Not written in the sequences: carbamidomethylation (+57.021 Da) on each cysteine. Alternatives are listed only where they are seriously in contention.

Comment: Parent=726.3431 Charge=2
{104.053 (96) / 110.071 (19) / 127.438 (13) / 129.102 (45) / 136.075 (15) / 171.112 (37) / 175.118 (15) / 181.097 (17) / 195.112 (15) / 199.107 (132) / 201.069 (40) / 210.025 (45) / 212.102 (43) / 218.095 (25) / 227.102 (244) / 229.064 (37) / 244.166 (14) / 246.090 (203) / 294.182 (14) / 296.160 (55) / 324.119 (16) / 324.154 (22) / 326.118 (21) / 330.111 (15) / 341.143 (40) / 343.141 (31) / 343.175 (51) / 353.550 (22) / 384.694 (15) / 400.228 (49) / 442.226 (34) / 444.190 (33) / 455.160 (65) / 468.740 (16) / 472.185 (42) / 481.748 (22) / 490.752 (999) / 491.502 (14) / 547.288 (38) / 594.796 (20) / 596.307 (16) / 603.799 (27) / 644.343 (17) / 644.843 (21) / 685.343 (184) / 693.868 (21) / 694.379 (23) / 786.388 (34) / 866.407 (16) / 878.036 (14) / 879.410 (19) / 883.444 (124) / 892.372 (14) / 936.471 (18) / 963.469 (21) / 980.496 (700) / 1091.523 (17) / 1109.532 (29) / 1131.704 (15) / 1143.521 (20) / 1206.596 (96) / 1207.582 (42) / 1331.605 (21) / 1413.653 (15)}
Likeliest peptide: MNPEPPTPGMPQR
Probability correct: 99%
PTMs: none; Monoisotopic mass: 1450.6697 Da; Precursor mass error: +1.3 ppm; Intensity explained: 85%; Backbone bonds with an ion: 8 of 12; Observed mass: 1450.672 Da
Peak identities: y1 (175.118) | y3 (400.228) | y6 (685.343) | y6++ (343.175) | y7 (786.388) | y8 (883.444) | y8++ (442.226) | y9 (980.496) | y9++ (490.752) | y10 (1109.532) | y11 (1206.596) | y11++ (603.799) | b2 (246.090) | b3 (343.141) | b4 (472.185) | y7-H2O++ (384.694) | y9-NH3 (963.469) | y9-H2O++ (481.748) | y10-H2O (1091.523) | y11-H2O++ (594.796) | b2-NH3 (229.064) | b3-NH3 (326.118) | b4-NH3 (455.160) | a2 (218.095) | a4 (444.190) | internal PT-CO (171.112) | internal PT-H2O (181.097) | internal PP (195.112) | internal PT (199.107) | internal NP (212.102) | internal PE (227.102) | internal PPT (296.160) | internal PEP (324.154) | internal NPE (341.143) | immonium M (104.053)

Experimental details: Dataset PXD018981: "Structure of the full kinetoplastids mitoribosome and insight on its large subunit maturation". The study's record names Leishmania tarentolae and Trypanosoma cruzi cruzi. Proteins were subjected to digestion with trypsin. Instrument | Q Exactive.